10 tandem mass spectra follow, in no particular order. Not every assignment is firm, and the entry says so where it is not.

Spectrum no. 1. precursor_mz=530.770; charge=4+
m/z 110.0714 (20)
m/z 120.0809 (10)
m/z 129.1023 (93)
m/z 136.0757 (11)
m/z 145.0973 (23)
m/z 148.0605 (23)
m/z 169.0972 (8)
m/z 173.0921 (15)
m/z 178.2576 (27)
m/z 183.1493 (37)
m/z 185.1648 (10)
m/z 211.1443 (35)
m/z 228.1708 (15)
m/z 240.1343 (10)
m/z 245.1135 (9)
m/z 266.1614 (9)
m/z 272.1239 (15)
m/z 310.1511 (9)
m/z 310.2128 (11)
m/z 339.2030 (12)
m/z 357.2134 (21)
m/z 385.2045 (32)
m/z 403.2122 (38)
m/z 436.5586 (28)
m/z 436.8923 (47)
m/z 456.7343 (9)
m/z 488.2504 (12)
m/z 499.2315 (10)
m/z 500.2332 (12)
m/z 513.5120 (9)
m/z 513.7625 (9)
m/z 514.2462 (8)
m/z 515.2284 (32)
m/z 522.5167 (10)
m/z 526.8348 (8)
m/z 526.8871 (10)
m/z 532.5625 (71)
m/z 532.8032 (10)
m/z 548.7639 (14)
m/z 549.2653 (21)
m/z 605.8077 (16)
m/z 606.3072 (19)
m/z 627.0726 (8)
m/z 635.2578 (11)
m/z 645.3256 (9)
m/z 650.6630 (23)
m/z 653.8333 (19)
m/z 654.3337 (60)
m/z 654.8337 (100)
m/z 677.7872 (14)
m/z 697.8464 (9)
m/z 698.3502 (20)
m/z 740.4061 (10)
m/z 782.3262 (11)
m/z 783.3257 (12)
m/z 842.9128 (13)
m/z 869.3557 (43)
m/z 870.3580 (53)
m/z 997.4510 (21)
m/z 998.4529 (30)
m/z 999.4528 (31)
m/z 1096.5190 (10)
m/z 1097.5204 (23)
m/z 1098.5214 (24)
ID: ATHKTSTSPIVKSFNRNEC (0.90)
Backbone bonds with an ion: 8 of 18
Measured neutral mass: 2119.051 Da
Explained peaks: 110.0714 = imm(H), 120.0809 = imm(F), 145.0973 = a2, 173.0921 = b2, 310.1511 = b3, 499.2315 = y8 2+, 548.7639 = y9 2+, 635.2578 = y5, 645.3256 = y11-NH3 2+, 653.8333 = y11 2+, 782.3262 = y6, 869.3557 = y7, 997.4510 = y8, 1096.5190 = y9

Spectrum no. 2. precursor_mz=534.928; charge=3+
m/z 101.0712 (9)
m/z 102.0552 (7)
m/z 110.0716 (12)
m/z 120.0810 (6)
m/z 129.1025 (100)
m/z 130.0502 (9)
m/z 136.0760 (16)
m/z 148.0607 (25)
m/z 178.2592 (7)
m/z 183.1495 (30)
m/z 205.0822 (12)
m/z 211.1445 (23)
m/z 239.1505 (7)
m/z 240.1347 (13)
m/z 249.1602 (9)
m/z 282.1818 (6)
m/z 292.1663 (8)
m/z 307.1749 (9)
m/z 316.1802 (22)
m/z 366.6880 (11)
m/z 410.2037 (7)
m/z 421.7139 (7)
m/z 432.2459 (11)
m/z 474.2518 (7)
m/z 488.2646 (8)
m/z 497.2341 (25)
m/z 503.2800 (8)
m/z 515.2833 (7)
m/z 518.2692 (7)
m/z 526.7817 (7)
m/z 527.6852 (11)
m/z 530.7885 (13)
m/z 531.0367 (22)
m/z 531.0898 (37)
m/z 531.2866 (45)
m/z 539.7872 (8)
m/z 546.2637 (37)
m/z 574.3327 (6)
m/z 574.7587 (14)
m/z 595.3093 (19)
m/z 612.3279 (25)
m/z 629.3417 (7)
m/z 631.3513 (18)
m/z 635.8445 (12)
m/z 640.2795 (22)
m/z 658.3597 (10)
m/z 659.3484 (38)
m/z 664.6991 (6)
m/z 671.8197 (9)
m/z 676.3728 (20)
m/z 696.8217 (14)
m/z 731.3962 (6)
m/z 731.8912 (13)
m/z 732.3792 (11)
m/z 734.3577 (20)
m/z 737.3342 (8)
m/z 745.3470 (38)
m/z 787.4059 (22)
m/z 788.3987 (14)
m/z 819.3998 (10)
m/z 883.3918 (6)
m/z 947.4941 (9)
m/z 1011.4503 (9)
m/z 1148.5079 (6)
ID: LPIMHQDWLNGKE with a sodium ion in place of a proton (+21.982 Da); the site is not settled (0.90)
Measured neutral mass: 1601.762 Da
Explained peaks: 101.0712 = imm(Q), 102.0552 = imm(E), 110.0716 = imm(H), 130.0502 = y1-H2O, 148.0607 = y1, 183.1495 = a2, 211.1445 = b2, 497.2341 = y12 3+, 574.7587 = y9 2+, 640.2795 = y10 2+, 696.8217 = y11 2+, 745.3470 = y12 2+, 883.3918 = y7, 1011.4503 = y8, 1148.5079 = y9

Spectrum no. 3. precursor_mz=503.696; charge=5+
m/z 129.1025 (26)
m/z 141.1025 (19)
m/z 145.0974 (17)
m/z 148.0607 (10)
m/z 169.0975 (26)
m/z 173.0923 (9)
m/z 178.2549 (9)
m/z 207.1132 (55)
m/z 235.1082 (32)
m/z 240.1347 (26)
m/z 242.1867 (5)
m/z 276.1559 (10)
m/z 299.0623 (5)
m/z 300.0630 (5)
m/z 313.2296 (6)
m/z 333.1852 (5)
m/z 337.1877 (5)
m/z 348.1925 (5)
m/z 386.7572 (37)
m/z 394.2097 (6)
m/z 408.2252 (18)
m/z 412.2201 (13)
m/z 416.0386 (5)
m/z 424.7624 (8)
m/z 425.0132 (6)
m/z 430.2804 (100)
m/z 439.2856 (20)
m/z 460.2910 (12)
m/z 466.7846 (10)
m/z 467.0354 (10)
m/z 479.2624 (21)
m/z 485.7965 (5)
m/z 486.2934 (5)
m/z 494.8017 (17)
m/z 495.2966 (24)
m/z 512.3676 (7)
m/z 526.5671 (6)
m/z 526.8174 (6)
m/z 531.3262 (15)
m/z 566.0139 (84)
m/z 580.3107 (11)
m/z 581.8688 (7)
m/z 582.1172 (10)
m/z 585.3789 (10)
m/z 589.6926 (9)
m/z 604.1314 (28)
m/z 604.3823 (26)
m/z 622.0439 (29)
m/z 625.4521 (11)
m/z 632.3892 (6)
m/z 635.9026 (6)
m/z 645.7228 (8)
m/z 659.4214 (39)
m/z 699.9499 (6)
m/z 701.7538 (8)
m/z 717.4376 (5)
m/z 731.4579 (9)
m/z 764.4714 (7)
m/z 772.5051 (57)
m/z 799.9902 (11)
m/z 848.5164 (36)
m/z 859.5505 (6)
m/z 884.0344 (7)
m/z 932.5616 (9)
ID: TAPAAPAAPAPAEKTPVKKKARKSAG (0.90)
Backbone bonds with an ion: 12 of 25
Measured neutral mass: 2513.444 Da
Specificity: one end was not made by the enzyme
Explained peaks: 145.0974 = a2, 173.0923 = b2, 240.1347 = internal APA, 337.1877 = internal PAAP, 394.2097 = b5-H2O, 408.2252 = internal PAAPA, 412.2201 = b5, 479.2624 = internal PAAPAA, 566.0139 = y16 3+, 580.3107 = b7, 585.3789 = y11 2+, 589.6926 = y17 3+, 622.0439 = y18 3+, 635.9026 = y12 2+, 645.7228 = y19 3+, 699.9499 = y13 2+, 701.7538 = y21 3+, 717.4376 = y7, 764.4714 = y14 2+, 799.9902 = y15 2+, 848.5164 = y16 2+, 884.0344 = y17 2+, 932.5616 = y18 2+

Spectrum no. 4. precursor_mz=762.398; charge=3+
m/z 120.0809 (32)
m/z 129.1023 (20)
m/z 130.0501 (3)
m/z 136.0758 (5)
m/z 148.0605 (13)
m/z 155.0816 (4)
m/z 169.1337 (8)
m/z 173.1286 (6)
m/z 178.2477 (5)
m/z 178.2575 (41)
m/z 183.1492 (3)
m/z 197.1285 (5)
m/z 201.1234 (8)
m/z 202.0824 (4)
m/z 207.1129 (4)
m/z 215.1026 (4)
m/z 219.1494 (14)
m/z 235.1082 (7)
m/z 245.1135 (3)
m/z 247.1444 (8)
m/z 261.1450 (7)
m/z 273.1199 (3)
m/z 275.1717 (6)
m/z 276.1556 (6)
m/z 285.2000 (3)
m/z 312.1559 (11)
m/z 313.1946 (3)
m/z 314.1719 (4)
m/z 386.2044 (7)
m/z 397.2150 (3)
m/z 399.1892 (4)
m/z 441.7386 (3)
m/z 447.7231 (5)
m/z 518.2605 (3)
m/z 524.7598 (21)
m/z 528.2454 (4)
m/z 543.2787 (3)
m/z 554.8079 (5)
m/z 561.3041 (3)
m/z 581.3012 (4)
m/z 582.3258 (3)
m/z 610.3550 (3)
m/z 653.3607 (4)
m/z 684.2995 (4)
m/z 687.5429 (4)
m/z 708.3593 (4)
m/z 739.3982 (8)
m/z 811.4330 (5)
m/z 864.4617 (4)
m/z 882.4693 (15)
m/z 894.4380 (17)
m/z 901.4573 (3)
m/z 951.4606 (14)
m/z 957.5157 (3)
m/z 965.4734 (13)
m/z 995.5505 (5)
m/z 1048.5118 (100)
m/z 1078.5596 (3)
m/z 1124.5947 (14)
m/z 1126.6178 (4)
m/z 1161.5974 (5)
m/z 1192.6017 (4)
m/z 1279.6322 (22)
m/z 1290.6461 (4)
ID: not identified
Measured neutral mass: 2284.172 Da

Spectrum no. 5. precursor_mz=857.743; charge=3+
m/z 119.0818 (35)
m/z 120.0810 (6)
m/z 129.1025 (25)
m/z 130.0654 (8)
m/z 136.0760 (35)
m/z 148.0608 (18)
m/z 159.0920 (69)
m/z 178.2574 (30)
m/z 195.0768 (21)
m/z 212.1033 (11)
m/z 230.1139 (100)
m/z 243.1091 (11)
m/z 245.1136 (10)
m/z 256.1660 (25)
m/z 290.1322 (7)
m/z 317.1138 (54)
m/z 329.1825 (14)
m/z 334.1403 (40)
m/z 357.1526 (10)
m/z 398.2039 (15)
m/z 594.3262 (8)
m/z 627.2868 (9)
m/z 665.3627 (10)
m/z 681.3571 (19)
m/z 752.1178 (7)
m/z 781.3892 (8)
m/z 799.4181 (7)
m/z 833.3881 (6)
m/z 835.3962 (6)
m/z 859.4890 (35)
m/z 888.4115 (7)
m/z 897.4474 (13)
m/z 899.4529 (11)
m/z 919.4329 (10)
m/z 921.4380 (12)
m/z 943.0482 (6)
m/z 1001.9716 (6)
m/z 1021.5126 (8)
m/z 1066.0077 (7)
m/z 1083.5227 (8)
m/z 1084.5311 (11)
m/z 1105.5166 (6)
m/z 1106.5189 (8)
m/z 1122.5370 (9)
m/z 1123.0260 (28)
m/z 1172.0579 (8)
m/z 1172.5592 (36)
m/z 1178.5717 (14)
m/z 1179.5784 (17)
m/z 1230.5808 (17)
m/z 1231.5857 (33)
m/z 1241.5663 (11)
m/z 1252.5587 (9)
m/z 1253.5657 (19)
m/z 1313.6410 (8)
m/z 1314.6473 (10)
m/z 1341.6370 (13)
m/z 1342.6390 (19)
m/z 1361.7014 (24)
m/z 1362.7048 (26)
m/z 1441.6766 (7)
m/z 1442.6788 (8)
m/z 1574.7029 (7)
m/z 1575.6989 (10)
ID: unassigned
Measured neutral mass: 2570.207 Da

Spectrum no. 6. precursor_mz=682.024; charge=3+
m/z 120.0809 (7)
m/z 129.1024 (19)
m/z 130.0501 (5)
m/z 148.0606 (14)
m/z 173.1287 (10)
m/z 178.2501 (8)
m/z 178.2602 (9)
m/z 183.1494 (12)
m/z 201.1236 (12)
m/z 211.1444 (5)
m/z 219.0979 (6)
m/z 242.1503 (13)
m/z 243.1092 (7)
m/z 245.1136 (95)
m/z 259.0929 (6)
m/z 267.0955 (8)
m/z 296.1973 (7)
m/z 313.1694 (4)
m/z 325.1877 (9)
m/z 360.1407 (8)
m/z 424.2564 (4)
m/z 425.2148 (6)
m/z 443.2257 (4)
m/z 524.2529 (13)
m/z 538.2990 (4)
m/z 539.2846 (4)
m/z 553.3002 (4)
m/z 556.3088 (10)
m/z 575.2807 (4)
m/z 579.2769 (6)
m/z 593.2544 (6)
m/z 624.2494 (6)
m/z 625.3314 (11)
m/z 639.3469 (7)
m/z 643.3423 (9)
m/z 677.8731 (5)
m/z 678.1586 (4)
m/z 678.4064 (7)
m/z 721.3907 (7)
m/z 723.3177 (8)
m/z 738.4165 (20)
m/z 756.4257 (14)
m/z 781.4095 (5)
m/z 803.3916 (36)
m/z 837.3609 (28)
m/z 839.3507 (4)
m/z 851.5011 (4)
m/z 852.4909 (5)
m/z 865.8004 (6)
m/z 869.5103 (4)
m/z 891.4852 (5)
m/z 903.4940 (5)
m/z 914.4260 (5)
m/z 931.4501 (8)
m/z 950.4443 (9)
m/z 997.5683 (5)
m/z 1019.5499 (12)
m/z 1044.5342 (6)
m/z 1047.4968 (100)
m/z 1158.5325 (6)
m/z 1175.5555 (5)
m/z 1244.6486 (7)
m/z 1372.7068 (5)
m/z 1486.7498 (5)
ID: VTINQSLLQPLNVEIDPE plus a sodium ion in place of a proton (+21.982 Da), site not determined (0.90)
Measured neutral mass: 2043.050 Da
Explained peaks: 130.0501 = y1-H2O, 148.0606 = y1, 173.1287 = a2, 183.1494 = internal PL-CO, 201.1236 = b2, 211.1444 = internal PL, 242.1503 = internal LQ, 243.1092 = internal NQ, 245.1136 = y2, 296.1973 = b3-H2O, 325.1877 = internal PLN, 360.1407 = y3, 424.2564 = internal PLNV, 443.2257 = internal INQS, 538.2990 = b5-H2O, 539.2846 = b5-NH3, 556.3088 = b5, 575.2807 = internal PLNVE[Cation:Na], 624.2494 = y5, 625.3314 = b6-H2O, 643.3423 = b6, 723.3177 = y6, 738.4165 = b7-H2O, 756.4257 = b7, 837.3609 = y7, 851.5011 = b8-H2O, 852.4909 = b8-NH3, 869.5103 = b8, 950.4443 = y8, 997.5683 = b9, 1047.4968 = y9, 1158.5325 = y10-NH3, 1175.5555 = y10

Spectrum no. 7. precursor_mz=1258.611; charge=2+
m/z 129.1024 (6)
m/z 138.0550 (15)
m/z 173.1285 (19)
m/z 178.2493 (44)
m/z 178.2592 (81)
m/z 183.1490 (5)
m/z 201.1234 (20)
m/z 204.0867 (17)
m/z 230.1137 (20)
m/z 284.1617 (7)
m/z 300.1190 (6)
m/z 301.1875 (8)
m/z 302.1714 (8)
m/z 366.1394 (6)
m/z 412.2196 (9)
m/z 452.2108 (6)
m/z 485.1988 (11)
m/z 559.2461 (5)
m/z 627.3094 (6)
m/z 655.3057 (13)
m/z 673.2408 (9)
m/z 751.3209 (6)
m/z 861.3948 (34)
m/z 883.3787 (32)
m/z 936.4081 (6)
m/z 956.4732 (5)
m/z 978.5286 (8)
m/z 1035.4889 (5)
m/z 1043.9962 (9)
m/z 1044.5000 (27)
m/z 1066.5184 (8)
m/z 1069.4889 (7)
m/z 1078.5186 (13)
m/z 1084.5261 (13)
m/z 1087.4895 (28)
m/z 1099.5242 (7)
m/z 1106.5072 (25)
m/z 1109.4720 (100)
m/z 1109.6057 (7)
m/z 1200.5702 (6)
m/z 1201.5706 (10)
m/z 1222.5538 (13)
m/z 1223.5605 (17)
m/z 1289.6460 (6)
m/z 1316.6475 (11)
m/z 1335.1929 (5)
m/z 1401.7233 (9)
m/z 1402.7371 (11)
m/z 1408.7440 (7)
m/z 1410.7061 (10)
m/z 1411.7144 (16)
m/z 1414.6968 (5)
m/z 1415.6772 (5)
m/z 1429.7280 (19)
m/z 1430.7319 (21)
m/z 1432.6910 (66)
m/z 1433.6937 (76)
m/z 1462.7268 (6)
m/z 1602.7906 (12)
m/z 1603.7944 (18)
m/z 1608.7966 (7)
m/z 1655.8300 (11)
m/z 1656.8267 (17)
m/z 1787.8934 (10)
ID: SLTQPSDGQGLPLLPEPLGNSTSGE + a sodium ion in place of a proton (+21.982 Da) (site open) (0.40); alternatively something else (0.60)
Measured neutral mass: 2515.207 Da
Explained peaks: 173.1285 = a2, 201.1234 = b2, 284.1617 = b3-H2O, 302.1714 = b3, 412.2196 = b4-H2O, 751.3209 = b7, 861.3948 = y9, 936.4081 = b9, 1069.4889 = y11-H2O, 1078.5186 = a11, 1087.4895 = y11, 1106.5072 = b11, 1200.5702 = y12, 1316.6475 = b13, 1410.7061 = y14, 1411.7144 = b14-H2O, 1429.7280 = b14, 1430.7319 = b14 isotope, 1655.8300 = b16, 1656.8267 = b16 isotope

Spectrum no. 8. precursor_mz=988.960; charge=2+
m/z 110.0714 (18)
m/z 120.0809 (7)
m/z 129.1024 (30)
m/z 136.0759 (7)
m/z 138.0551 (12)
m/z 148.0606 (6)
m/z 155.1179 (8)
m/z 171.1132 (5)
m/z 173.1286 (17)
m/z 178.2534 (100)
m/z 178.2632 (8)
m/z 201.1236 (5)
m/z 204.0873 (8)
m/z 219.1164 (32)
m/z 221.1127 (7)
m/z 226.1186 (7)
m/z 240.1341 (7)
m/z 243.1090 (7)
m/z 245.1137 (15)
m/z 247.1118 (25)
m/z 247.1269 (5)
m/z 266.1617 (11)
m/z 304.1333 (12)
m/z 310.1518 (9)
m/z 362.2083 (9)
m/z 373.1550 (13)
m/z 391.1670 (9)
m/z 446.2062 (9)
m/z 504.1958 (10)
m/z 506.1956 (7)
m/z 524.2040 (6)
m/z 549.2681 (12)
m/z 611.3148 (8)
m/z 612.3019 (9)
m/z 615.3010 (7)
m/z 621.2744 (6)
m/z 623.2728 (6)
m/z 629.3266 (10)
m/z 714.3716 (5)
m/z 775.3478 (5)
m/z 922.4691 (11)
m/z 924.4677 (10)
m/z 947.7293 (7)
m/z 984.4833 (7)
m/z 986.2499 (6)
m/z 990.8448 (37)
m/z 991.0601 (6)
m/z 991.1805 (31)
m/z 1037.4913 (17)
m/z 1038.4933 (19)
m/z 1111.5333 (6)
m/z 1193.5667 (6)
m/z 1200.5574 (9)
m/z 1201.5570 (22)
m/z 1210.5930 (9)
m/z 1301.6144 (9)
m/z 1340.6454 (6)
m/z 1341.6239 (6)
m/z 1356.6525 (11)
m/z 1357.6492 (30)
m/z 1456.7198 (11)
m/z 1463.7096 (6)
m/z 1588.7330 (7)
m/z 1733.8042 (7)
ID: M[Oxidation]VGSMVGVYN[Deamidated]GKTFNQVE (0.98)
Backbone bonds with an ion: 10 of 17
Measured neutral mass: 1975.905 Da
Explained peaks: 120.0809 = imm(F), 136.0759 = imm(Y), 148.0606 = y1, 219.1164 = a2, 240.1341 = b3-CH4SO, 247.1118 = b2, 247.1269 = y2, 304.1333 = b3, 373.1550 = b4-H2O, 391.1670 = b4, 504.1958 = b5-H2O, 621.2744 = b6, 922.4691 = y8, 1037.4913 = y9, 1038.4933 = y9 isotope, 1200.5574 = y10, 1341.6239 = b13, 1356.6525 = y12

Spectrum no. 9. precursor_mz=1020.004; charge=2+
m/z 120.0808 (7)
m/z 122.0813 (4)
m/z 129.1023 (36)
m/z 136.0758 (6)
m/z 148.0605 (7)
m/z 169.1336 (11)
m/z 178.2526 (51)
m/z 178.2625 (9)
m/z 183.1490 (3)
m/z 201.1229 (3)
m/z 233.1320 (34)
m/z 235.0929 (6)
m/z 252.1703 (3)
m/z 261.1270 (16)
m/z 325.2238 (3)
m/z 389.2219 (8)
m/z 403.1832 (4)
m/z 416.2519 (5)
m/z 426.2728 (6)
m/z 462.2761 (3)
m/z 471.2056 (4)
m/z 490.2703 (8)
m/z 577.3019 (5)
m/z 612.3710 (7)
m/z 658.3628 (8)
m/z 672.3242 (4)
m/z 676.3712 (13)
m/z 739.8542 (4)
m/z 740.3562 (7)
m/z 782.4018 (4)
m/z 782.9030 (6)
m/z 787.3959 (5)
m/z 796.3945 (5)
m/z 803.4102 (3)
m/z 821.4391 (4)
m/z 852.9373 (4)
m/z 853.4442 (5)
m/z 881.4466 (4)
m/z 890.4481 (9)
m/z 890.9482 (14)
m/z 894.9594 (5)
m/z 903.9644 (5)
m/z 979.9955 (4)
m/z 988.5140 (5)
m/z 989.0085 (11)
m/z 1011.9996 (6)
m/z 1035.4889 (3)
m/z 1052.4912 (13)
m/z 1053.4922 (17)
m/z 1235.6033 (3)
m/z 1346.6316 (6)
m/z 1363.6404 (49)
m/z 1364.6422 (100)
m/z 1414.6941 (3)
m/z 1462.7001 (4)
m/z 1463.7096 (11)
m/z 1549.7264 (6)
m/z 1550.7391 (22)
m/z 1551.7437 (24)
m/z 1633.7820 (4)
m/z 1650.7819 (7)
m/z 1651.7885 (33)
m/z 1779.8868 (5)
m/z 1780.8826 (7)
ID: none found
Measured neutral mass: 2037.993 Da

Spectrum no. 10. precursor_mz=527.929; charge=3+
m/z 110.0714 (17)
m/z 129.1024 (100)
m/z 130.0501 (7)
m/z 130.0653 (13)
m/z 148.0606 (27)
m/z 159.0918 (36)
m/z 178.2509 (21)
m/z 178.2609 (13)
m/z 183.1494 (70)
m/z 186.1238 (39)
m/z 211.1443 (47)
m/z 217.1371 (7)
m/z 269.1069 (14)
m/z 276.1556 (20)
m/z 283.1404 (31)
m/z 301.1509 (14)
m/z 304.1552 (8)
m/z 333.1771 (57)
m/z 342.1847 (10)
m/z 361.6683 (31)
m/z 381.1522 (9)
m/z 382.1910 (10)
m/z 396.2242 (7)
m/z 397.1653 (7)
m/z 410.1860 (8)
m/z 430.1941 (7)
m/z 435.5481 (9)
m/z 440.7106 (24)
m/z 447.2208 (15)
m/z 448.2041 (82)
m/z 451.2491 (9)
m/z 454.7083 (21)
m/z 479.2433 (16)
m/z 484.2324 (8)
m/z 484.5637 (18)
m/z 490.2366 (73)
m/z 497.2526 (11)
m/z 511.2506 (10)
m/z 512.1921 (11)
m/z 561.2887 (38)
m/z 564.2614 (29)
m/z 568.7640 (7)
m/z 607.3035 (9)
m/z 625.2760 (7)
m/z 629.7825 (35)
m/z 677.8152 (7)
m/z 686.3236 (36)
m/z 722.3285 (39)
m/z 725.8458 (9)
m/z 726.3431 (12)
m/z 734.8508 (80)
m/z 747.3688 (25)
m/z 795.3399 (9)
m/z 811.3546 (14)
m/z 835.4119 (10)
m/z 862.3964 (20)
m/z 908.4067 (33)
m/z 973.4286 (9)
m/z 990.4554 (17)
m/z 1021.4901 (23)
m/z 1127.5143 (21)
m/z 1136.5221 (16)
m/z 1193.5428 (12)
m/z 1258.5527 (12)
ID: LPIMHQDWLN[Deamidated]GKE (0.98)
Backbone bonds with an ion: 12 of 12
Measured neutral mass: 1580.765 Da
Explained peaks: 110.0714 = imm(H), 130.0501 = y1-H2O, 148.0606 = y1, 159.0918 = imm(W), 183.1494 = a2, 186.1238 = internal GK, 211.1443 = b2, 269.1069 = internal MH, 276.1556 = y2, 301.1509 = internal N[Deamidated]GK, 333.1771 = y3, 342.1847 = internal PIM, 381.1522 = internal HQD, 382.1910 = internal IMH, 397.1653 = internal MHQ, 430.1941 = y4-H2O, 448.2041 = y4, 479.2433 = internal PIMH, 490.2366 = y12 3+, 511.2506 = b8 2+, 512.1921 = internal MHQD, 561.2887 = y5, 564.2614 = y9 2+, 607.3035 = internal PIMHQ, 629.7825 = y10 2+, 677.8152 = y11-NH3 2+, 686.3236 = y11 2+, 722.3285 = internal PIMHQD, 725.8458 = y12-H2O 2+, 726.3431 = y12-NH3 2+, 734.8508 = y12 2+, 747.3688 = y6, 835.4119 = b7, 862.3964 = y7, 973.4286 = y8-NH3, 990.4554 = y8, 1021.4901 = b8, 1127.5143 = y9, 1258.5527 = y10

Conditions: Biological source: Homo sapiens. Protein digestion was performed with Glu-C. Acquisition: HCD on Orbitrap Fusion Lumos.